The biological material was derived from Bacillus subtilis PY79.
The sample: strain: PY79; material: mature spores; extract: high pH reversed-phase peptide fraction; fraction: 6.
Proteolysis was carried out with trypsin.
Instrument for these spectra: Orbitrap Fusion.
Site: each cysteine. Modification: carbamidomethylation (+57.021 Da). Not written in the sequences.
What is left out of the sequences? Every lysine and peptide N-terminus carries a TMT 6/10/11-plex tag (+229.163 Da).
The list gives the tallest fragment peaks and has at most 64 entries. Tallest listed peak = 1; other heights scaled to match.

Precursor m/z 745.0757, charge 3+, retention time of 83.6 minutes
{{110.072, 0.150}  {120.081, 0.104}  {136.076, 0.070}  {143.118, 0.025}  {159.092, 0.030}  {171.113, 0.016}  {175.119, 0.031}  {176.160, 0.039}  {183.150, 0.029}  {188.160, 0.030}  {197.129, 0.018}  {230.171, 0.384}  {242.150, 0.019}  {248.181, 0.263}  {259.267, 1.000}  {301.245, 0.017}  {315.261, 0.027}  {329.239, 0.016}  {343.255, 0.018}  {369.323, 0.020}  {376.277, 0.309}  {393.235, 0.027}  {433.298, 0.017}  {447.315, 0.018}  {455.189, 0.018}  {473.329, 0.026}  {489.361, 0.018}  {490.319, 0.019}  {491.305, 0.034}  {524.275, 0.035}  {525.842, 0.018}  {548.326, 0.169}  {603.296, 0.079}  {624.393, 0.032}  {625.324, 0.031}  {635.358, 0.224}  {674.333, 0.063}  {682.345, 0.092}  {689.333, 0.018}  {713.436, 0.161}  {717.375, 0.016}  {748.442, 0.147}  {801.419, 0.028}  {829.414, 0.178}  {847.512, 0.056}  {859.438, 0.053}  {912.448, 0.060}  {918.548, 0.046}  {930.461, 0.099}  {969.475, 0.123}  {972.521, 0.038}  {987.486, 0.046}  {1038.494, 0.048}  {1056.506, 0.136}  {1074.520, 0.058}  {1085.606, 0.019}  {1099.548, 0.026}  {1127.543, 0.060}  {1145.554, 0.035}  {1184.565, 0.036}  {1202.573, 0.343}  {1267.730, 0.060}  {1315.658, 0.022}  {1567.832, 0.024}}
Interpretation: YMTGFTGSAGLAVISGDK
Reliability: 90%
Modifications: only the fixed ones
Formula: C94[13C]8H163N21[15N]2O30S
Monoisotopic mass: 2232.1866 Da
Precursor mass error: +8.4 ppm
Share of listed intensity explained: 55%
Bond coverage: 17 of 17
Precursor neutral mass: 2232.205 Da
Residues the ladder does not order: none
Interpreted peaks:
immonium F	120.081
immonium Y	136.076
GL-CO internal	143.118
GL internal	171.113
intact tag	230.171
AGL internal	242.150
y1+	376.277
b1+	393.235
y2+	491.305
b2+	524.275
y3+	548.326
b3+	625.324
y4+	635.358
b4+	682.345
y5+	748.442
a5+	801.419
b5+	829.414
y6+	847.512
b6-H2O+	912.448
y7+	918.548
b6+	930.461
b7-H2O+	969.475
b7+	987.486
b8-H2O+	1056.506
b8+	1074.520
b9-H2O+	1127.543
b9+	1145.554
b10-H2O+	1184.565
b10+	1202.573
b11+	1315.658